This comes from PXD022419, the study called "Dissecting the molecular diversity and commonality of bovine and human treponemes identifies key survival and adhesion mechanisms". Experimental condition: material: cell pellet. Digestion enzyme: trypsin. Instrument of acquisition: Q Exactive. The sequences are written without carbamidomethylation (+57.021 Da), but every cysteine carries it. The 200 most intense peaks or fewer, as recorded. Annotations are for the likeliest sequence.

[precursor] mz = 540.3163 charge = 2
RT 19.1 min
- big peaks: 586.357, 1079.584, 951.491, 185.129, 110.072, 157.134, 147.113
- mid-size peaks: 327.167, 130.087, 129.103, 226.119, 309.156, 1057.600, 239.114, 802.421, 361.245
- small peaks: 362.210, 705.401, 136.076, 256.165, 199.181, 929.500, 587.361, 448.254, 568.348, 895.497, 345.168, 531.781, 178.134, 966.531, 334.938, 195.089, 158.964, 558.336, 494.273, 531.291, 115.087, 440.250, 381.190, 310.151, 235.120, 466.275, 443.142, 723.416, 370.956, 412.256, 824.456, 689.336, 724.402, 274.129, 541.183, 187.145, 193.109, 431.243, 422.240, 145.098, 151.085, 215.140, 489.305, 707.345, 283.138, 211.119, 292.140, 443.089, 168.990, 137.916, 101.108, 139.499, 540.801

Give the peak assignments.
y1 +K (147.113), y3 +TI (361.245), y4 +Q (489.305), y5 +P (586.357), y6 +H (723.416), y6++ (362.210), y7 +T (824.456), y8 +A (895.497), y8++ (448.254), y9 +A (966.531), b2 +LA (185.129), b3 +A (256.165), b5 +TH (494.273), y1-H2O (129.103), y1-NH3 (130.087), y5-H2O (568.348), y6-H2O (705.401), b8-H2O (802.421), a2 (157.134), a5 (466.275), internal TI-CO (187.145), internal TH-CO (211.119), internal TI (215.140), internal PQ (226.119), internal HP (235.120), internal TH (239.114), internal ATH-H2O (292.140), internal PQT-H2O (309.156), internal ATH (310.151), internal PQT (327.167), internal AATH (381.190), internal PQTI (440.250), Imm-K (101.108), Imm-H (110.072), y5 M+1 (587.361)

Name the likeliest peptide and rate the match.
LAATHPQTIK
Certainty: 99%

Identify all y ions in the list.
y1, y3, y4, y5, y6, y7, y8 and y9.